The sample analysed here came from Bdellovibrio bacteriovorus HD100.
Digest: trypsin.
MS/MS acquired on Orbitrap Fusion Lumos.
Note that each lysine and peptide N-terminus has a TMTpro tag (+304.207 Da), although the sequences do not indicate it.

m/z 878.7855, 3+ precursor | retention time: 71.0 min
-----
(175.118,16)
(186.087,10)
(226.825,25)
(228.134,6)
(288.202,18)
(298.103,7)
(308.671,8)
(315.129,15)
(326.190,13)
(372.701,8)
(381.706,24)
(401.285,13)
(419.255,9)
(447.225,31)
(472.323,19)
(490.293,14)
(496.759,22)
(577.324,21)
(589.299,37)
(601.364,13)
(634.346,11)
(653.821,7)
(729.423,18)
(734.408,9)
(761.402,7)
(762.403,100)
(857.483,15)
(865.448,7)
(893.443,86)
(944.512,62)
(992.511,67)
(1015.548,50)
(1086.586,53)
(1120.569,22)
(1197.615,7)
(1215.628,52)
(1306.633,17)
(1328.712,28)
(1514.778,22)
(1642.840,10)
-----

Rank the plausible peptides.
  NASGQMVQGEIEAASQQEAIIR, 99%

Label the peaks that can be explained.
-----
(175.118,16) y(1)
(186.087,10) internal-GQ
(226.825,25) ?
(228.134,6) internal-VQ
(288.202,18) y(2)
(298.103,7) ?
(308.671,8) ?
(315.129,15) internal-QGE
(326.190,13) ?
(372.701,8) ?
(381.706,24) ?
(401.285,13) y(3)
(419.255,9) b(1)
(447.225,31) ?
(472.323,19) y(4)
(490.293,14) b(2)
(496.759,22) ?
(577.324,21) b(3)
(589.299,37) ?
(601.364,13) y(5)
(634.346,11) b(4)
(653.821,7) ?
(729.423,18) y(6)
(734.408,9) a(5)
(761.402,7) ?
(762.403,100) b(5)
(857.483,15) y(7)
(865.448,7) a(6)
(893.443,86) b(6)
(944.512,62) y(8)
(992.511,67) b(7)
(1015.548,50) y(9)
(1086.586,53) y(10)
(1120.569,22) b(8)
(1197.615,7) y(11)-H2O
(1215.628,52) y(11)
(1306.633,17) b(10)
(1328.712,28) y(12)
(1514.778,22) y(14)
(1642.840,10) y(15)
-----

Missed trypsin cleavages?
No.

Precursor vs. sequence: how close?
Taking 878.7874 as the calculated m/z, the error equals -2.2 ppm.

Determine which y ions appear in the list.
y1, y2, y3, y4, y5, y6, y7, y8, y9, y10, y11, y12, y14 and y15.

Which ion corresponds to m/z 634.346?
The identity of the m/z 634.346 peak is b(4): the first 4 residues (NASG), charge 1+.